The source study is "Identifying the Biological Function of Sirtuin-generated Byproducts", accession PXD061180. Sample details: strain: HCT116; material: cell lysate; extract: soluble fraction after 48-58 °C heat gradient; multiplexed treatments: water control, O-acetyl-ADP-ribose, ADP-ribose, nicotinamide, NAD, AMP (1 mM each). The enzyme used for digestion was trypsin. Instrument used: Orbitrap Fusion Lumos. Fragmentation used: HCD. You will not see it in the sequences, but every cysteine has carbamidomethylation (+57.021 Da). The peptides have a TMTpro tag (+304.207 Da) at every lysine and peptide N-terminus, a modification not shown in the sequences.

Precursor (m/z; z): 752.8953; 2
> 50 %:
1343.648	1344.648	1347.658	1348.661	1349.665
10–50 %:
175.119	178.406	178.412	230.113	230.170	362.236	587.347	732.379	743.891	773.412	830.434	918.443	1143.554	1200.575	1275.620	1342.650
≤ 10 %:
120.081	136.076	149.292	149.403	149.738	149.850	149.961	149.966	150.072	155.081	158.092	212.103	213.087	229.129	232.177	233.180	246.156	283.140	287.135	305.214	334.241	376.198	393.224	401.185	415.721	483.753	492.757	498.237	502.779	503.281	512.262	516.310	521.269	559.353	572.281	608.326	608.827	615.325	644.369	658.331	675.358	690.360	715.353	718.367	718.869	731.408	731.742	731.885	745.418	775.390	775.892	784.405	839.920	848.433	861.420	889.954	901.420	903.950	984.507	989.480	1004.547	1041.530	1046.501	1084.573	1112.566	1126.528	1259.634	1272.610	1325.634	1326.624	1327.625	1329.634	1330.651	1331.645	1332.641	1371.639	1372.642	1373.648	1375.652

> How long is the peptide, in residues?
Residue count: 14.

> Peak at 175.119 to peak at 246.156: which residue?
The residue mass of alanine (A) is 71.037, which matches the gap of 71.037.

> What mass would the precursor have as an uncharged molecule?
1503.776 Da, where the mass equals 2 times (m/z − 1.00728).

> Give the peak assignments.
175.119 y1 +R; 246.156 y2 +A; 393.224 y3 +F; 675.358 y7; 732.379 y8 +G; 861.420 y9 +E; 918.443 y10 +G; 989.480 y11 +A; 1046.501 y12 +G; 1143.554 y13 +P; 572.281 y13++; 362.236 b1 +G; 516.310 b3 +PG; 587.347 b4 +A; 644.369 b5 +G; 773.412 b6 +E; 830.434 b7 +G; 984.507 b9 +PG; 1041.530 b10 +G; 1112.566 b11 +A; 1259.634 b12 +F; 158.092 y1-NH3; 229.129 y2-NH3; 376.198 y3-NH3; 658.331 y7-NH3; 715.353 y8-NH3; 901.420 y10-NH3; 1126.528 y13-NH3; 334.241 a1; 559.353 a4; 745.418 a6; 1084.573 a11; 743.891 precursor-H2O++; 212.103 int GPG; 283.140 int PGAG; 120.081 imm(F); 305.214 whole tag

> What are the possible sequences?
GPGAGEGPGGAFAR
Chance of being right: 99%